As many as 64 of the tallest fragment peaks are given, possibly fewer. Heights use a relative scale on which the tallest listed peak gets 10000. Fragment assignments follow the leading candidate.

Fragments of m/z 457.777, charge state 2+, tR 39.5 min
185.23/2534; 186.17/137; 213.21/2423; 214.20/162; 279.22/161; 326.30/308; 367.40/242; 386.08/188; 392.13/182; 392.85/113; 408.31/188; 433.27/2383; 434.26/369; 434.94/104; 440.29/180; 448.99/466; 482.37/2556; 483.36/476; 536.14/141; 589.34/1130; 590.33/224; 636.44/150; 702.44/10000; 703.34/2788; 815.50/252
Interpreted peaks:
279.22  y2
433.27  y4
589.34  y5
702.44  y6
815.50  y7
213.21  b2
326.30  b3
482.37  b4
636.44  b6
367.40  b7²⁺
185.23  a2
448.99  precursor-H2O²⁺
434.26  y4 isotope
483.36  b4 isotope
590.33  y5 isotope
703.34  y6 isotope
Peptide call: VILRPGPY
Conf.: very high, 99%
Molecular formula: C44H71N11O10; Calculated monoisotopic mass: 913.5385 Da; Share of listed intensity explained: 95%; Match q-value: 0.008

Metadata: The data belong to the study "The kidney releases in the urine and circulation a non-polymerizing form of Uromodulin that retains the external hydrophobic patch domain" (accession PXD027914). The origin of the sample is Homo sapiens. Recorded for this sample: method: Orbitrap Fusion Lumos, chymotrypsin digest, CID. Peptides were generated by digestion with chymotrypsin. Which fragmentation method? CID. Fragment tolerance: 0.5 m/z.